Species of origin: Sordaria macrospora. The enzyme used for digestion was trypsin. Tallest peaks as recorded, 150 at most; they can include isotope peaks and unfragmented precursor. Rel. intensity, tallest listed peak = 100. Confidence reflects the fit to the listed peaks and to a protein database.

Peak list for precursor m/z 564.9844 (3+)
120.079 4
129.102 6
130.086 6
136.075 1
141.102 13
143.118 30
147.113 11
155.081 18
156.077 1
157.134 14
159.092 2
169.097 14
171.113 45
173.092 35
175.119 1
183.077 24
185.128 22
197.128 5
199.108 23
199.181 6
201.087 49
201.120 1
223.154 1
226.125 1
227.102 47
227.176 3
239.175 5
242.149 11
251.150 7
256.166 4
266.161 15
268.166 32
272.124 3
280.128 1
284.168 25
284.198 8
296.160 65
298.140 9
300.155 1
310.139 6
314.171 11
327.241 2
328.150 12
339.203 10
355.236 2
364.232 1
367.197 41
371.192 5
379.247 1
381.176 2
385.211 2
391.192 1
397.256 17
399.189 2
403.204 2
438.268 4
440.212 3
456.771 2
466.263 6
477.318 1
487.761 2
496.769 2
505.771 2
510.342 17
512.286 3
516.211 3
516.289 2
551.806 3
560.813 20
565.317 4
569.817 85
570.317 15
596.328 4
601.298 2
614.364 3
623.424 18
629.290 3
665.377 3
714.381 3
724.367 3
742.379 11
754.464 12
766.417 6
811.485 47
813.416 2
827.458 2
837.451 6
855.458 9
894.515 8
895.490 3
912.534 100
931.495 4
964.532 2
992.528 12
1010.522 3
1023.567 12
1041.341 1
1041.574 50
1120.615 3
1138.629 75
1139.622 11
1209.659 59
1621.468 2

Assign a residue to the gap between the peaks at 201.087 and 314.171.
It works out to 113.084, which fits leucine or isoleucine (L/I) (residue mass 113.084).

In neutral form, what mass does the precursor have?
The neutral mass is 1691.931 Da, from (m/z − 1.00728) × 3.

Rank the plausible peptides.
1. EAIAVAPETGMLLLHK | 99%

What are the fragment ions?
129.102 → y1-H2O
130.086 → y1-NH3
141.102 → int AP-CO
143.118 → int AV-CO
147.113 → y1
157.134 → int AI-CO
169.097 → int AP
171.113 → int AV
173.092 → a2
183.077 → b2-H2O
185.128 → int AI
199.108 → int PE-CO
199.181 → int LL-CO
201.087 → b2
223.154 → int LH-CO
227.102 → int PE
227.176 → int LL
242.149 → int AVA
251.150 → int LH
256.166 → int AIA
266.161 → y2-H2O
268.166 → int VAP
280.128 → int APE-H2O
284.168 → y2
284.198 → int IAV
296.160 → b3-H2O
298.140 → int APE
310.139 → int PET-H2O
314.171 → b3
328.150 → int PET
339.203 → int AVAP
355.236 → int AIAV
364.232 → int LLH
367.197 → b4-H2O
379.247 → y3-H2O
385.211 → b4
397.256 → y3
399.189 → int APET
403.204 → int TGML
456.771 → y8++
466.263 → b5-H2O
477.318 → int LLLH
510.342 → y4
512.286 → y9-H2O++
516.211 → int PETGM
560.813 → y10-H2O++
569.817 → y10++
570.317 → y10++ M+1
596.328 → y11-H2O++
623.424 → y5
754.464 → y6
811.485 → y7
894.515 → y8-H2O
912.534 → y8
1023.567 → y9-H2O
1041.574 → y9
1120.615 → y10-H2O
1138.629 → y10
1139.622 → y10 M+1
1209.659 → y11

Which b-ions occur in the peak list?
b2, b3 and b4.

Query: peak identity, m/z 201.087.
It is b2 at m/z 201.087: the first 2 residues (EA), charge 1+.

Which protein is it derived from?
Fe2OG dioxygenase domain-containing protein (SMACR_05272, A0A8S9A340), residues 220 to 235.